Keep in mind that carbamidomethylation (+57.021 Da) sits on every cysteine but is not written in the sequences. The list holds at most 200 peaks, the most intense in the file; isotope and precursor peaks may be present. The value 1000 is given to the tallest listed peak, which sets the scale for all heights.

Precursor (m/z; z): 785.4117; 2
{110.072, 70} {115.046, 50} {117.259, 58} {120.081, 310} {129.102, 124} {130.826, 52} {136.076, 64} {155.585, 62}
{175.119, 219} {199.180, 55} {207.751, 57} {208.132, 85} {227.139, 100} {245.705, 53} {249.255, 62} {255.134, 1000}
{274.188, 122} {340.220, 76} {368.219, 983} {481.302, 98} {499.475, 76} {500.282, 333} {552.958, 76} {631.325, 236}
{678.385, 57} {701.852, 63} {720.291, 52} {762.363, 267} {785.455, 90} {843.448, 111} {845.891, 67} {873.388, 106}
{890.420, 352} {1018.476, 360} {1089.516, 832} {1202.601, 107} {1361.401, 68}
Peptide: (+26)-LDLIAQQMMPEVR
Match probability: 0.85
Not ruled out: none in contention
Modified residues: an acetaldehyde adduct on the N-terminus
Error: +2.1 ppm
Intensity explained: 75%
Bond coverage: 10 of 12
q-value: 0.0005
From protein: V-type proton ATPase subunit E 1 (ATP6V1E1, P36543)
Protein's organism: Homo sapiens
Residues whose order the peaks leave open: L1-D2, P10-E11
Peak labels: 175.119 y1 +R; 274.188 y2 +V; 500.282 y4 +PE; 631.325 y5 +M; 762.363 y6 +M; 890.420 y7 +Q; 1018.476 y8 +Q; 1089.516 y9 +A; 1202.601 y10 +I; 255.134 b2 +(+26)-LD; 368.219 b3 +L; 481.302 b4 +I; 873.388 y7-NH3; 227.139 a2; 340.220 a3

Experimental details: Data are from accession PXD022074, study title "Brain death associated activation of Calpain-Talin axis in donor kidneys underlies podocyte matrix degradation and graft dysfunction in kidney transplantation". In terms of species, the sample is from Homo sapiens. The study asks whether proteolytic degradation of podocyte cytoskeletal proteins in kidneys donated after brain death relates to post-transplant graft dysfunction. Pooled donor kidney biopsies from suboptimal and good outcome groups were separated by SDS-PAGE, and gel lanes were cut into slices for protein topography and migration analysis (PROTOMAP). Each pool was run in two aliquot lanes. Experimental condition: run type: fraction series; material: kidney cortex biopsy, pooled; fraction: gel slice 17. Digestion of the proteins employed trypsin. Acquisition instrument: Q Exactive HF.